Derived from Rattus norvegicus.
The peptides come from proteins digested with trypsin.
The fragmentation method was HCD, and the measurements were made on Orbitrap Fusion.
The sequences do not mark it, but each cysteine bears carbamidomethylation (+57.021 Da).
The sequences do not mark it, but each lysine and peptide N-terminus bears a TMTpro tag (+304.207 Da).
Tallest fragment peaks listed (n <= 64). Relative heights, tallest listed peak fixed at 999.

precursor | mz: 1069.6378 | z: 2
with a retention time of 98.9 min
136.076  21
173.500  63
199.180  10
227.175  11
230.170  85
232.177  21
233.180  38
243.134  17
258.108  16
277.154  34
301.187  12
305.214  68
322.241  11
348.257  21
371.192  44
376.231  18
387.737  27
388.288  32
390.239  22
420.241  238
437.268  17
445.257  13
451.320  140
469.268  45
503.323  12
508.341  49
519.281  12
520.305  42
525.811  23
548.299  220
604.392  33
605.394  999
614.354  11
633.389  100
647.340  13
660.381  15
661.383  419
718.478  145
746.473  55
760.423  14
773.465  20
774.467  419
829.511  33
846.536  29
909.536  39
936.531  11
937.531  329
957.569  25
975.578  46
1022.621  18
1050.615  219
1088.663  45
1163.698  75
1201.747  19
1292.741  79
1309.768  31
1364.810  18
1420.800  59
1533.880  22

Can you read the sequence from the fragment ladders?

The precursor at m/z 1069.6378 with charge 2+ has a neutral mass of 2137.261 Da.

Series: y; read from: C-terminus; start: water plus a proton (19.018):
y1 451.320: +432.302 = K(+304.21)
y2 508.341: +57.021 = G
y3 605.394: +97.053 = P
y4 718.478: +113.084 = L/I
y5 846.536: +128.058 = Q
y6 975.578: +129.042 = E
y7 1088.663: +113.085 = L/I
y8 1201.747: +113.084 = L/I
y9 1364.810: +163.063 = Y
MH+ - last y ion: 773.46 = a stretch that the mass alone does not identify

The b series is read from the N-terminus and starts from a proton (1.007):
b1 420.241: +419.234 = D with the terminal +304.21
b2 548.299: +128.058 = Q
b3 661.383: +113.084 = L/I
b4 774.467: +113.084 = L/I
b5 937.531: +163.064 = Y
b6 1050.615: +113.084 = L/I
b7 1163.698: +113.083 = L/I
b8 1292.741: +129.043 = E
b9 1420.800: +128.059 = Q
b10 1533.880: +113.080 = L/I
Remaining mass between the last b ion and MH+ - H2O: 586.38 = a stretch that the mass alone does not identify

The peptide assignment is DQLIYLLEQLPGK, for which the calculated mass is 2137.264 Da. Note that the steps do not separate L from I.

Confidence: 99%
Fragment matches:
| m/z | ion |
|---|---|
| 136.076 | immonium Y |
| 199.180 | int LI-CO |
| 227.175 | int LI |
| 243.134 | int LE |
| 258.108 | int EQ |
| 277.154 | int IY |
| 305.214 | intact tag |
| 371.192 | int LEQ |
| 390.239 | int LIY |
| 420.241 | b1 |
| 451.320 | y1 |
| 503.323 | int LIYL |
| 508.341 | y2 |
| 519.281 | int YLLE |
| 520.305 | a2 |
| 548.299 | b2 |
| 605.394 | y3 |
| 633.389 | a3 |
| 661.383 | b3 |
| 718.478 | y4 |
| 746.473 | a4 |
| 774.467 | b4 |
| 829.511 | y5-NH3 |
| 846.536 | y5 |
| 909.536 | a5 |
| 937.531 | b5 |
| 957.569 | y6-H2O |
| 975.578 | y6 |
| 1022.621 | a6 |
| 1050.615 | b6 |
| 1088.663 | y7 |
| 1163.698 | b7 |
| 1201.747 | y8 |
| 1292.741 | b8 |
| 1364.810 | y9 |
| 1420.800 | b9 |
| 1533.880 | b10 |